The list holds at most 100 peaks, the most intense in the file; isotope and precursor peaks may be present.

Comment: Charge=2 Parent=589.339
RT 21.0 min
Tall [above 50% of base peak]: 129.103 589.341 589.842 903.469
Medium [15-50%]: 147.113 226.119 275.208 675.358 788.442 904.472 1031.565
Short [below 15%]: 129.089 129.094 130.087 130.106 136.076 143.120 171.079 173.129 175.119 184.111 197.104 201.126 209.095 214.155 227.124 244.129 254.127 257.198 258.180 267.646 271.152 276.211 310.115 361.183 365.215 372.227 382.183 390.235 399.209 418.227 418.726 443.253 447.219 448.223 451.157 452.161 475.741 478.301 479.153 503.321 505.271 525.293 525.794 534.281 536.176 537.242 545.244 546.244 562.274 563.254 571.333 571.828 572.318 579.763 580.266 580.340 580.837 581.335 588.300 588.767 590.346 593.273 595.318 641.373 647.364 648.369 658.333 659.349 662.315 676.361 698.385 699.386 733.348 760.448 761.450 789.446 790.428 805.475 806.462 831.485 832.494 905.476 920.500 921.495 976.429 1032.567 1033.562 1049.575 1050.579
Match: [+57.0215]-GRQYLLDKK
Confidence: 70%
Measured neutral mass: 1176.663 Da
Peak identities:
y1: 147.113
y2: 275.208
y3: 390.235
y4: 503.321
b2: 271.152
b3: 399.209
b4: 562.274
b5: 675.358
b6: 788.442
b7: 903.469
b8: 1031.565
y1-H2O: 129.103
y1-NH3: 130.087
y2-H2O: 257.198
y2-NH3: 258.180
y3-H2O: 372.227
b2-NH3: 254.127
b3-NH3: 382.183
b4-NH3: 545.244
b5-NH3: 658.333
a4: 534.281
a5: 647.364
a6: 760.448
precursor^2: 589.341
int DK: 244.129
Imm-Y: 136.076
y1-H2O 13C: 130.106
y2 13C: 276.211
b4-NH3 13C: 546.244
precursor^2 13C: 589.842
precursor^2 13C2: 590.346
a5 13C: 648.369
b5 13C: 676.361
a6 13C: 761.450
b6 13C: 789.446
b7 13C: 904.472
b7 13C2: 905.476
b8 13C: 1032.567
b8 13C2: 1033.562

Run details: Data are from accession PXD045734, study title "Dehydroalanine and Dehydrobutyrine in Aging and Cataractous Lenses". The sample material stems from Homo sapiens. The sample: material: lens fiber cells; extract: urea-insoluble fraction. Protein cleavage by trypsin. Measured on Q Exactive (HCD).